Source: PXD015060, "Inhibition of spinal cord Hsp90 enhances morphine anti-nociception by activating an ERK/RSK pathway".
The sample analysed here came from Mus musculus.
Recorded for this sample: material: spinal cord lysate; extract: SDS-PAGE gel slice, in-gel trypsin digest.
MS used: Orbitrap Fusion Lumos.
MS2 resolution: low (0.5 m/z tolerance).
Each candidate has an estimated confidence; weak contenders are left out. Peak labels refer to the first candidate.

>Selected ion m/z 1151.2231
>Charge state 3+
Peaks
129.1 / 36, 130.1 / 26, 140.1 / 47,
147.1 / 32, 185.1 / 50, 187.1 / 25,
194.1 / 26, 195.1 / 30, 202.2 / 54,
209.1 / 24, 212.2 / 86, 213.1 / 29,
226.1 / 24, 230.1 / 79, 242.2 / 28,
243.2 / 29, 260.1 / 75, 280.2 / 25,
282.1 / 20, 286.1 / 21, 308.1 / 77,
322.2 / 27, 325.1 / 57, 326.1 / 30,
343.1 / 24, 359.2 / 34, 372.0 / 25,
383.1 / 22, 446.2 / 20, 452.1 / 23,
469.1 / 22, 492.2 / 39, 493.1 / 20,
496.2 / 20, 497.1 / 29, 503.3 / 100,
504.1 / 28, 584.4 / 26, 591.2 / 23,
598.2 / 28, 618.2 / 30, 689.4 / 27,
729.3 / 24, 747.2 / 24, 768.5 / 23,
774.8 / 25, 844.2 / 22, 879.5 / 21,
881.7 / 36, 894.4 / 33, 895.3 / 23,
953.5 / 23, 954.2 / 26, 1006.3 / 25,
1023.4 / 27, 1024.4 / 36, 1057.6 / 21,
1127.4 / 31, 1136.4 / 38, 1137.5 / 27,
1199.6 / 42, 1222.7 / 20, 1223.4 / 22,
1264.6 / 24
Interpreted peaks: 147.1 = y(1) | 260.1 = y(2) | 359.2 = y(3) | 446.2 = y(4) | 503.3 = y(5) | 618.2 = y(6) | 747.2 = y(7) | 894.4 = y(8) | 1023.4 = y(9) | 1136.4 = y(10) | 1264.6 = y(11) | 953.5 = y(17)++ | 1057.6 = y(19)++ | 230.1 = b(2) | 343.1 = b(3) | 129.1 = y(1)-H2O | 242.2 = y(2)-H2O | 325.1 = b(3)-H2O | 383.1 = b(4)-NH3 | 496.2 = b(5)-H2O | 497.1 = b(5)-NH3 | 844.2 = b(9)-H3PO4 | 1127.4 = b(12)-H3PO4 | 689.4 = b(14)-H3PO4++ | 202.2 = a(2) | 729.3 = y(7)-H2O or b(14)-H2O++ | 504.1 = y(5) isotope | 895.3 = y(8) isotope | 1137.5 = y(10) isotope
Possible peptides: {"QTIGNSCGT(ph)IGLIHAVANNQDKLEFEDGSVLK": 0.80, "QTIGNS(ph)CGTIGLIHAVANNQDKLEFEDGSVLK": 0.15}
Localization is not certain.
Source protein: Ubiquitin carboxyl-terminal hydrolase isozyme L1 (Uchl1, Q9R0P9); Location: 84-115; Neutral mass: 3450.647 Da